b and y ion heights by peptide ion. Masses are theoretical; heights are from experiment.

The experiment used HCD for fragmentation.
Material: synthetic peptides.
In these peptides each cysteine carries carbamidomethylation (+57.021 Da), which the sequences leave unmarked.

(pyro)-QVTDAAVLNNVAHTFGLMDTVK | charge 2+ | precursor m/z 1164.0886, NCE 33
147.113 / 15 = y1; 246.181 / 9 = y2; 312.155 / 5 = b3; 347.229 / 16 = y3; 427.182 / 47 = b4; 462.256 / 10 = y4; 498.219 / 100 = b5; 569.257 / 95 = b6;
593.296 / 12 = y5; 668.325 / 34 = b7; 706.380 / 5 = y6; 763.402 / 12 = y7; 773.888 / 3 = y14^2; 781.409 / 5 = b8; 830.430 / 11 = y15^2; 879.964 / 6 = y16^2;
910.470 / 12 = y8; 915.483 / 3 = y17^2; 951.001 / 3 = y18^2; 1008.515 / 2 = y19^2; 1009.495 / 6 = b10; 1011.518 / 16 = y9; 1108.563 / 6 = b11; 1148.577 / 18 = y10;
1219.614 / 22 = y11; 1318.682 / 7 = y12; 1417.707 / 3 = b14; 1432.725 / 8 = y13; 1546.768 / 14 = y14; 1659.852 / 16 = y15; 1758.921 / 5 = y16

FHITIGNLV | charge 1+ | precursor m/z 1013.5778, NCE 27
285.135 / 41 = b2; 398.219 / 52 = b3; 499.266 / 52 = b4; 515.319 / 6 = y5; 612.350 / 44 = b5; 616.366 / 25 = y6; 669.372 / 25 = b6; 729.451 / 10 = y7;
783.415 / 43 = b7; 866.509 / 9 = y8; 896.499 / 100 = b8

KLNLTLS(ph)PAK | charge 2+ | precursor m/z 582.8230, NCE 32
147.113 / 79 = y1; 218.150 / 21 = y2; 242.186 / 24 = b2; 315.203 / 100 = y3; 356.229 / 16 = b3; 469.313 / 16 = b4; 482.201 / 16 = y4; 570.361 / 11 = b5;
595.285 / 11 = y5; 683.445 / 11 = b6; 696.333 / 29 = y6; 809.417 / 18 = y7; 923.460 / 61 = y8; 1018.533 / 5 = b9; 1036.544 / 39 = y9

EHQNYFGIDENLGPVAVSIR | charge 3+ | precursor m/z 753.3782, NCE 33
175.119 / 8 = y1; 267.109 / 9 = b2; 288.203 / 2 = y2; 371.235 / 14 = y7^2; 375.235 / 13 = y3; 395.167 / 7 = b3; 399.745 / 1 = y8^2; 438.685 / 2 = b7^2;
474.303 / 14 = y4; 509.210 / 6 = b4; 545.341 / 34 = y5; 552.741 / 2 = b9^2; 644.409 / 12 = y6; 672.274 / 15 = b5; 674.284 / 2 = b11^2; 741.462 / 64 = y7;
798.483 / 100 = y8; 819.342 / 12 = b6; 876.363 / 16 = b7; 911.567 / 14 = y9; 989.448 / 14 = b8; 1025.610 / 8 = y10; 1104.474 / 5 = b9; 1154.653 / 2 = y11;
1233.517 / 3 = b10; 1269.680 / 3 = y12; 1347.560 / 4 = b11

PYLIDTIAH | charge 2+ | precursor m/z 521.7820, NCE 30
156.077 / 62 = y1; 227.114 / 44 = y2; 261.123 / 100 = b2; 340.198 / 8 = y3; 374.207 / 48 = b3; 441.246 / 17 = y4; 473.256 / 1 = y8^2; 487.292 / 7 = b4;
556.273 / 31 = y5; 602.318 / 7 = b5; 669.357 / 49 = y6; 782.441 / 70 = y7; 816.450 / 3 = b7; 945.504 / 31 = y8

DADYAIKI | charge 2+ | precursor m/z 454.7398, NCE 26
132.102 / 16 = y1; 187.071 / 70 = b2; 260.197 / 68 = y2; 302.098 / 47 = b3; 304.194 / 5 = y5^2; 361.708 / 1 = y6^2; 373.281 / 21 = y3; 397.226 / 1 = y7^2;
444.318 / 41 = y4; 465.162 / 9 = b4; 536.199 / 34 = b5; 607.381 / 48 = y5; 649.283 / 20 = b6; 722.408 / 100 = y6; 793.445 / 4 = y7